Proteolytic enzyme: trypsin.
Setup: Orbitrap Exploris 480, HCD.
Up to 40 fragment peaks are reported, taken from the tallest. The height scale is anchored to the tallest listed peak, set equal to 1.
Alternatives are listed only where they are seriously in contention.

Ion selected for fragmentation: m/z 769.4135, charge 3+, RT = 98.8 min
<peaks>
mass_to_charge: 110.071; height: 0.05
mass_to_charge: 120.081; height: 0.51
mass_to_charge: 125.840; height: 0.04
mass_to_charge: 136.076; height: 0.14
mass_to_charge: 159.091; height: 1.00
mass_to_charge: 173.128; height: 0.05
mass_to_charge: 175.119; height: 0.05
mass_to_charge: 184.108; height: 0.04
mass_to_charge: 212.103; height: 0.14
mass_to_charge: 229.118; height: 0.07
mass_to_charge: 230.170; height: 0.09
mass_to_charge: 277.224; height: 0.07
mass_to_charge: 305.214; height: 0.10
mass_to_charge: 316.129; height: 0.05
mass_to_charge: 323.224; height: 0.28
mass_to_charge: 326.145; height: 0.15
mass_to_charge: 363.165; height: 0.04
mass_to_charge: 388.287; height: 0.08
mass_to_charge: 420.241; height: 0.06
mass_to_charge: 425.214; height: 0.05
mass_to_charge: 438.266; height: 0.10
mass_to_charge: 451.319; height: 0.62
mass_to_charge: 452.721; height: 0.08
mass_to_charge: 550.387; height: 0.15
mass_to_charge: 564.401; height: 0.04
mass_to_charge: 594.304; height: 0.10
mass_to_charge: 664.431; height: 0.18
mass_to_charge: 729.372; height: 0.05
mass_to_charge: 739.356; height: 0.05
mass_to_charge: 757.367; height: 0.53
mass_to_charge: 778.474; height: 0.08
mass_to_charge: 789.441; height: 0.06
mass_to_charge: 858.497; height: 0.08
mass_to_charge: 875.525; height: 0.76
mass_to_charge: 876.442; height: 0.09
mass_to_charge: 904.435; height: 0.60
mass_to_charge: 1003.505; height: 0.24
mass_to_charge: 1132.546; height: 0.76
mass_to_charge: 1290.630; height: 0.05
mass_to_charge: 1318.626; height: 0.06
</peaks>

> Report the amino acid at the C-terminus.
Lysine (K)

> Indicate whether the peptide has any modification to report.
Yes. The peptide carries the following: a TMTpro tag on the N-terminus, deamidation on N1 and a TMTpro tag on K14.

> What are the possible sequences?
(+304.21)-N(+0.98)SSYFVEWIPNNVK(+304.21), 99%

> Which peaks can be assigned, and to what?
imm. F (120.08); imm. Y (136.08); imm. W (159.09); PN-CO internal (184.11); PN internal (212.10); VE internal (229.12); whole tag (305.21); EW internal (316.13); PNN internal (326.15); b1+ (420.24); PNNV internal (425.21); y5++ (438.27); y1+ (451.32); y2+ (550.39); b3+ (594.30); y3+ (664.43); a4+ (729.37); b4-H2O+ (739.36); b4+ (757.37); y4+ (778.47); y5-NH3+ (858.50); y5+ (875.53); a5+ (876.44); b5+ (904.44); b6+ (1003.51); b7+ (1132.55); a8+ (1290.63); b8+ (1318.63)

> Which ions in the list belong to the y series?
y1, y2, y3, y4 and y5.

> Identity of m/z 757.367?
m/z 757.367 represents b4+, namely the first 4 residues (NSSY), charge 1+.

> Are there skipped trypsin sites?
There are none.

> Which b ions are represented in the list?
b1, b3, b4, b5, b6, b7 and b8.